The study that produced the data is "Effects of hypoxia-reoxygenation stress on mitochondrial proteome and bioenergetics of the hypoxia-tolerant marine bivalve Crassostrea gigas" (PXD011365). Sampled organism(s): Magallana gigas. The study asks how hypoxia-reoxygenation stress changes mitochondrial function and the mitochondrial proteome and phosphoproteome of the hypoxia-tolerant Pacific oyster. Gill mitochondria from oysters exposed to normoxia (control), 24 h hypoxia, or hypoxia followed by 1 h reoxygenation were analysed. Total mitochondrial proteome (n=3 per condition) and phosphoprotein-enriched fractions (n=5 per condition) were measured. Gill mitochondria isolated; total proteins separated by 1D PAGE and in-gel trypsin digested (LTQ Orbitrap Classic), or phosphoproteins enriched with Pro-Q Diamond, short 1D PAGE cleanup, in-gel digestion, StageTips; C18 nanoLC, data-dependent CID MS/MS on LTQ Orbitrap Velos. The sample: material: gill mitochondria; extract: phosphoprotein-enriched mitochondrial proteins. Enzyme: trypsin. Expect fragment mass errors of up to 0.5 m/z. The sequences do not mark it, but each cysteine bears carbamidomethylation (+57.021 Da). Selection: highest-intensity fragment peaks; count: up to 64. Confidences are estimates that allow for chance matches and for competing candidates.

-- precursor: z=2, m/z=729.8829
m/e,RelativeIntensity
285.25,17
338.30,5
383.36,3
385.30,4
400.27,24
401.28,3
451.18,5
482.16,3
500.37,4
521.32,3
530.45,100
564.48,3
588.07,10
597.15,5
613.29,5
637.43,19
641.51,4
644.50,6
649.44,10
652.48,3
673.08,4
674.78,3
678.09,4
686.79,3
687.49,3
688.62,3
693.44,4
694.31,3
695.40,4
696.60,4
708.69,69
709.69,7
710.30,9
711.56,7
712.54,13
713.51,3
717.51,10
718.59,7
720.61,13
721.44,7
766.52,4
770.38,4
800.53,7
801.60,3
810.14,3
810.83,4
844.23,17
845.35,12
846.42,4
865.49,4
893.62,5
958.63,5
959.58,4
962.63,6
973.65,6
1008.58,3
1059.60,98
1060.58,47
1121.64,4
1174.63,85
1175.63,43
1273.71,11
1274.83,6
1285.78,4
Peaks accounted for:
338.30  y2+
451.18  y3+
564.48  y4+
693.44  y5+
865.49  y7+
962.63  y8+
1059.60  y9+
530.45  y9++
1174.63  y10+
588.07  y10++
1273.71  y11+
637.43  y11++
673.08  y12++
285.25  b3+
400.27  b4+
695.40  b7+
766.52  b8+
1008.58  b10+
1121.64  b11+
720.61  parent-H2O++
401.28  b4+ isotope
1060.58  y9+ isotope
1175.63  y10+ isotope
1274.83  y11+ isotope
Matches:
  NAVDPPTAEILYR | very high
Modified residues: none; Precursor error: -0.1 ppm; Share of listed intensity explained: 65%; Protein match: Carnitinyl-CoA dehydratase (CGI_10010930, K1Q7X5); Organism: Magallana gigas; Precursor neutral mass: 1457.751 Da; Order taken from the database: Y12-R13